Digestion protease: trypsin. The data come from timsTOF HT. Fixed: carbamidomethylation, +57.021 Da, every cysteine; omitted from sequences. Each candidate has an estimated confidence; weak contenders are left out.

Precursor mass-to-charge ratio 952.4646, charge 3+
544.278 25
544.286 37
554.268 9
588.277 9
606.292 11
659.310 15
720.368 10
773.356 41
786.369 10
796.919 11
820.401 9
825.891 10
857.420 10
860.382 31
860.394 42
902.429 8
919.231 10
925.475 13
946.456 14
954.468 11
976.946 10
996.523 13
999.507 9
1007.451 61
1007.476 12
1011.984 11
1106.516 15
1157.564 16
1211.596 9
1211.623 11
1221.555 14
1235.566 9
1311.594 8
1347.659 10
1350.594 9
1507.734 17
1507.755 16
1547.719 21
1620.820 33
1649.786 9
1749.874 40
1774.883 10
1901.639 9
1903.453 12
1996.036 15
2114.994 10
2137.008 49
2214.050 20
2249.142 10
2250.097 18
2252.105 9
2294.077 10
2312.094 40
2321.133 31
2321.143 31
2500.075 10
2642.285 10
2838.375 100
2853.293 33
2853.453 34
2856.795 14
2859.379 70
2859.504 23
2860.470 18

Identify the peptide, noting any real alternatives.
1. VGYNTAINGPFNKMIEVFSNDPANSR (prob. 0.99)

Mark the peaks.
{"y5": 544.286, "b6-H2O": 588.277, "b6": 606.292, "y6": 659.310, "y7": 773.356, "y8": 860.382, "precursor-H2O^3": 946.456, "y9": 1007.451, "y18^2": 1011.984, "y10": 1106.516, "y22^2": 1211.596, "y11": 1235.566, "b14": 1507.734, "b15": 1620.820, "b16": 1749.874, "y19": 2137.008, "y20": 2250.097, "b21-H2O": 2294.077, "b21": 2312.094, "y21": 2321.133}

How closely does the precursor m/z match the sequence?
Taking 952.4642 as the calculated m/z, the error equals +0.4 ppm.

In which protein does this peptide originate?
DUF1573 domain-containing protein (D1631_06725, A0A3M7TDI0), residues 85 to 110; the same sequence is also encoded elsewhere (other genes: 1).

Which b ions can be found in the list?
b6, b14, b15, b16 and b21.